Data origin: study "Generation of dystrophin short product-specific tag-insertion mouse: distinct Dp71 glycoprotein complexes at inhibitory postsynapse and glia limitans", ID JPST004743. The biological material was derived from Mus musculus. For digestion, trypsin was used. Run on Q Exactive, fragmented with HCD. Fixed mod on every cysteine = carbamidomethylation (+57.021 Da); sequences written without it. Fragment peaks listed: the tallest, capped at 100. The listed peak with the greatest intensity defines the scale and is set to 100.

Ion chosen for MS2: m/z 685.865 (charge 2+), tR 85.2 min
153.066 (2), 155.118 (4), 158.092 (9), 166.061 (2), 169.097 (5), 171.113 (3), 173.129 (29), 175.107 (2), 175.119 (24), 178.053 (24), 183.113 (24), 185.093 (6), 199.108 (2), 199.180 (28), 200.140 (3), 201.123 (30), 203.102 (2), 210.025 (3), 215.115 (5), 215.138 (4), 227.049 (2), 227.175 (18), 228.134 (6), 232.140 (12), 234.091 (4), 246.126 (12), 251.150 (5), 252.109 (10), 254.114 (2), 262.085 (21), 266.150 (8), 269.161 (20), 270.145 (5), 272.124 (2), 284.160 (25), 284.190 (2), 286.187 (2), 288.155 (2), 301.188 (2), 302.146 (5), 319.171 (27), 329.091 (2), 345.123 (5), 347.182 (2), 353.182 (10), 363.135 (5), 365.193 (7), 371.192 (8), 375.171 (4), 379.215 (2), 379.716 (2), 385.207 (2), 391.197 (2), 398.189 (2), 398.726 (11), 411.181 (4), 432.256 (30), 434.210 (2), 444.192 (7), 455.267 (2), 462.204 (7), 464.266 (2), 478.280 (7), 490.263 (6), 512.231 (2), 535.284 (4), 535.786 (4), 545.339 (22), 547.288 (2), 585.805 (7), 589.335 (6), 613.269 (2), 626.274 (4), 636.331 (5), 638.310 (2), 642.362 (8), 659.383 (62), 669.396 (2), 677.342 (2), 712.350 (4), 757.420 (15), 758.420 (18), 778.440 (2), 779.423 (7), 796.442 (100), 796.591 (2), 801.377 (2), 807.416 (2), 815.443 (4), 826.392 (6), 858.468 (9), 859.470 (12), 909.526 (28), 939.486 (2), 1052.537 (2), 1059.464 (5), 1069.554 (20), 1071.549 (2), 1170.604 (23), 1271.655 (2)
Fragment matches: 158.09 -> y1-17; 173.13 -> a2; 175.11 -> internal TT-28; 175.12 -> y1; 183.11 -> b2-18; 185.09 -> internal TT-18; 199.18 -> internal IL-28; 200.14 -> internal NI-28; 201.12 -> b2; 203.10 -> internal TT; 215.12 -> y2-17; 227.18 -> internal IL; 228.13 -> internal NI; 232.14 -> y2; 234.09 -> internal TC-28; 251.15 -> internal IH; 252.11 -> internal HN; 262.09 -> internal TC; 284.16 -> b3-18; 302.15 -> y3-17; 319.17 -> y3; 345.12 -> internal TTC-18; 363.14 -> internal TTC; 365.19 -> internal IHN; 375.17 -> internal TCI; 398.73 -> y7^2; 411.18 -> internal CIH; 432.26 -> y4; 434.21 -> a4; 444.19 -> b4-18; 455.27 -> y8^2; 462.20 -> b4; 478.28 -> internal IHNI; 512.23 -> internal TCIH; 535.28 -> y9^2; 535.79 -> y9^2+i; 545.34 -> y5; 585.81 -> y10^2; 636.33 -> y11^2; 642.36 -> y6-17; 659.38 -> y6; 677.34 -> prec-17^2; 712.35 -> b6; 778.44 -> y7-18; 779.42 -> y7-17; 796.44 -> y7; 826.39 -> b7; 909.53 -> y8; 1069.55 -> y9; 1170.60 -> y10; 1271.66 -> y11
Best match: VTTCIHNILSGR
Probability correct: 0.99
PTMs: only the fixed ones
Matched intensity: 74%
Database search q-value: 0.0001
Protein match: Oxysterol-binding protein-related protein 6 (Osbpl6, Q8BXR9)
Organism: Mus musculus